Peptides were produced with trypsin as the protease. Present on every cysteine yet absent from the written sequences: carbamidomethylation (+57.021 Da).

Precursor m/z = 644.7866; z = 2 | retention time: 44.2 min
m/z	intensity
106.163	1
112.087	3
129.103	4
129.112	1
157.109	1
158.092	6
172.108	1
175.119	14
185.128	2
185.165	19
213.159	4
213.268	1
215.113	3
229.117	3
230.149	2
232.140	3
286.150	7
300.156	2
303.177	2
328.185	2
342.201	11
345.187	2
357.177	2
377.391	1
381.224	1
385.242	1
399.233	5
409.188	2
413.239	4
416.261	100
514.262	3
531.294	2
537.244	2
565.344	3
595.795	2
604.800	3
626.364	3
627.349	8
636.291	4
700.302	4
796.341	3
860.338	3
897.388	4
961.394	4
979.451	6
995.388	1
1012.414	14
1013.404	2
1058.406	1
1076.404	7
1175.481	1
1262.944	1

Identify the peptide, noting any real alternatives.
LVDTCYQSM[+15.9949]R
Conf.: confident

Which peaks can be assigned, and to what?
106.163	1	?
112.087	3	imm(R-NH3)
129.103	4	?
129.112	1	imm(R)
157.109	1	y1-H2O
158.092	6	y1-NH3
172.108	1	?
175.119	14	y1
185.128	2	?
185.165	19	a2
213.159	4	b2
213.268	1	?
215.113	3	?
229.117	3	?
230.149	2	?
232.140	3	?
286.150	7	?
300.156	2	?
303.177	2	?
328.185	2	b3
342.201	11	?
345.187	2	y3-CH4SO
357.177	2	?
377.391	1	?
381.224	1	?
385.242	1	?
399.233	5	?
409.188	2	y3
413.239	4	?
416.261	100	?
514.262	3	?
531.294	2	?
537.244	2	y4
565.344	3	?
595.795	2	?
604.800	3	?
626.364	3	?
627.349	8	?
636.291	4	?
700.302	4	y5
796.341	3	y6-CH4SO
860.338	3	y6
897.388	4	y7-CH4SO
961.394	4	y7
979.451	6	?
995.388	1	?
1012.414	14	y8-CH4SO
1013.404	2	?
1058.406	1	y8-H2O
1076.404	7	y8
1175.481	1	y9
1262.944	1	?